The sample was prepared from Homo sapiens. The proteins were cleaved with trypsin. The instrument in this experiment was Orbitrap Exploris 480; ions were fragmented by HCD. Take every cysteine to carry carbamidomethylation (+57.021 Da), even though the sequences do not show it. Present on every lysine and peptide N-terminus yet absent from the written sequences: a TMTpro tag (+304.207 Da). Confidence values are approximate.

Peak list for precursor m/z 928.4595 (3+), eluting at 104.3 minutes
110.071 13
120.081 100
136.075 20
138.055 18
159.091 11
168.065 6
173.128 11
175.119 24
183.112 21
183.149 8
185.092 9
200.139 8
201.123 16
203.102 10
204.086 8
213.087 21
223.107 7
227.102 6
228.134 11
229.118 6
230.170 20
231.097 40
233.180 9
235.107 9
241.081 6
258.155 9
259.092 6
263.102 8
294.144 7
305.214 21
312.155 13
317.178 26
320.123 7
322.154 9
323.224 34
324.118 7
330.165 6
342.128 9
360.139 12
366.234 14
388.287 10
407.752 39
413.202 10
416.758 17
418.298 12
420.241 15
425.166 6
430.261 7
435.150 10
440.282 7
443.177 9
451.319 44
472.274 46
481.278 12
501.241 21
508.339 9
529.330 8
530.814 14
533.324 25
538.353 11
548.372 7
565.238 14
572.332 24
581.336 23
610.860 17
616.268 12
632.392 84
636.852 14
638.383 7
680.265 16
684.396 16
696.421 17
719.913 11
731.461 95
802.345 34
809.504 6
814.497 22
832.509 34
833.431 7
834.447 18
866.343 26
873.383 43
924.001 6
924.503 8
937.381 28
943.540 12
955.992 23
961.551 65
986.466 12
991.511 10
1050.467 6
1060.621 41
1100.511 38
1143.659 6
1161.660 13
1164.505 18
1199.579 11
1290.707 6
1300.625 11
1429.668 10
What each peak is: 175.119 y1, 322.154 y2, 565.238 y4, 680.265 y5, 866.343 y6, 937.381 y7, 1050.467 y8, 1164.505 y9, 420.241 b1, 533.324 b2, 632.392 b3, 731.461 b4, 832.509 b5, 961.551 b6, 1060.621 b7, 1161.660 b8, 1290.707 b9, 258.155 y2-CH4SO, 501.241 y4-CH4SO, 616.268 y5-CH4SO, 802.345 y6-CH4SO, 425.166 y6-NH3^2+, 873.383 y7-CH4SO, 986.466 y8-CH4SO, 1100.511 y9-CH4SO, 1199.579 y10-CH4SO, 1300.625 y11-CH4SO, 1429.668 y12-CH4SO, 814.497 b5-H2O, 943.540 b6-H2O, 1143.659 b8-H2O, 312.155 internal VTE-H2O, 330.165 internal VTE, 342.128 internal TEE-H2O, 360.139 internal TEE, 159.091 immonium W, 305.214 tag ion
Proposed sequence: DLVVTEVTEETVNLAWDNEM(+15.99)R (confidence 0.99)
Elemental formula: C113[13C]7H192N28[15N]2O43S
Intensity explained: 46%
Cleavages seen: 17 of 20
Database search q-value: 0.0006
Species: Homo sapiens
Order taken from the database: E10-V12, N18-E19